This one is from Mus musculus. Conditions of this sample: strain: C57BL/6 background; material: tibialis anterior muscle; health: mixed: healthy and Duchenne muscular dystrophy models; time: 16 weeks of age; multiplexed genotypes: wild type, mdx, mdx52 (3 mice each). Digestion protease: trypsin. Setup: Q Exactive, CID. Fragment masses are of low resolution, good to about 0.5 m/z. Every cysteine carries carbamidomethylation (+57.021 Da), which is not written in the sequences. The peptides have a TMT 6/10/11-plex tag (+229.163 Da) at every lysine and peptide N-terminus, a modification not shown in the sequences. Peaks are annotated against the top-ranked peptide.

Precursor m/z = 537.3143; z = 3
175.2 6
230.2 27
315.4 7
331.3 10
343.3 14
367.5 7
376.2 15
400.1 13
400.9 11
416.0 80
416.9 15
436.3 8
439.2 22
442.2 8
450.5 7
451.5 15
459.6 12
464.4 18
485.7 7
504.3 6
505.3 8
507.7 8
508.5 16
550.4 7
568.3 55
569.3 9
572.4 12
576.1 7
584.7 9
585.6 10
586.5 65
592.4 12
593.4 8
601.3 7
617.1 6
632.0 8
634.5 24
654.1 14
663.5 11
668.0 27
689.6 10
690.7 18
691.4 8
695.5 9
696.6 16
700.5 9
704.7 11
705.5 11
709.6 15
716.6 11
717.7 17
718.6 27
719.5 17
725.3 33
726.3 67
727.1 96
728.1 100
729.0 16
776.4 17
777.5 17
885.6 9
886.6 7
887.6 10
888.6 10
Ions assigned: {"y1": 175.2, "a1": 315.4, "b1": 343.3, "y3": 439.2, "b2": 442.2, "b4++": 464.4, "y4-H2O": 550.4, "y4": 568.3, "y4 isotope": 569.3, "y7++": 584.7, "b6++": 586.5, "y8++": 634.5, "b7++": 668.0, "b8-H2O++": 709.6, "b8++": 718.6}
Peptide candidates:
- IVKQDEYTR [99%]
Modifications: only the fixed ones | Chemical formula: C66[13C]8H122N16[15N]2O21 | Calculated mass: 1608.9241 Da | Error: -1.9 ppm | Matched intensity: 26% | Bond coverage: 7 of 8 | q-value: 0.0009 | Protein: Titin (Ttn, A2ASS6) | Taxon: Mus musculus | Precursor neutral mass: 1608.921 Da